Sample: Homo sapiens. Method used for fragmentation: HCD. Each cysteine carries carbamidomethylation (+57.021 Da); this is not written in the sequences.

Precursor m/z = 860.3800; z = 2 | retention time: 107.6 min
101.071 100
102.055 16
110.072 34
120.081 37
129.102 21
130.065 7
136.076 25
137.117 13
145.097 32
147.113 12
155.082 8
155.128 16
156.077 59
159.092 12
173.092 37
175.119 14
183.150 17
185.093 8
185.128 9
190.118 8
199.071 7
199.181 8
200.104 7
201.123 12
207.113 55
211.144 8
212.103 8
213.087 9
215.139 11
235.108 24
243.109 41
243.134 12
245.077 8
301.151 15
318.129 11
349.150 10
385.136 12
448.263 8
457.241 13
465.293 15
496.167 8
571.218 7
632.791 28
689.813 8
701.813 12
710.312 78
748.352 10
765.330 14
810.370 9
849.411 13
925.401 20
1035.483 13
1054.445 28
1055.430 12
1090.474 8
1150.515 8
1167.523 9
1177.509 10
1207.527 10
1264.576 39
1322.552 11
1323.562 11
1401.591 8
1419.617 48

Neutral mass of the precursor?
That works out to 1718.745 Da: (m/z − 1.00728) × 2.

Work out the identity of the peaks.
156.077 → y1 +H
243.109 → y2 +S
457.241 → y4 +TL
849.411 → y7 +TYQ
1035.483 → y8 +W
1150.515 → y9 +D
1207.527 → y10 +G
1419.617 → y12 +PN(deam)
710.312 → y12++
173.092 → b2 +TA
301.151 → b3 +Q
765.330 → y13-H2O++
155.082 → b2-H2O
145.097 → a2
185.093 → int(PN(deam)-CO)
200.104 → int(AQ)
201.123 → int(LS)
213.087 → int(PN(deam))
215.139 → int(TL)
385.136 → int(PN(deam)GD)
571.218 → int(PN(deam)GDW)
101.071 → imm Q
110.072 → imm H
136.076 → imm Y
159.092 → imm W

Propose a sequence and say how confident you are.
  TAQPN(deam)GDWTYQTLSH: 99%

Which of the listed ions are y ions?
y1, y2, y4, y7, y8, y9, y10 and y12.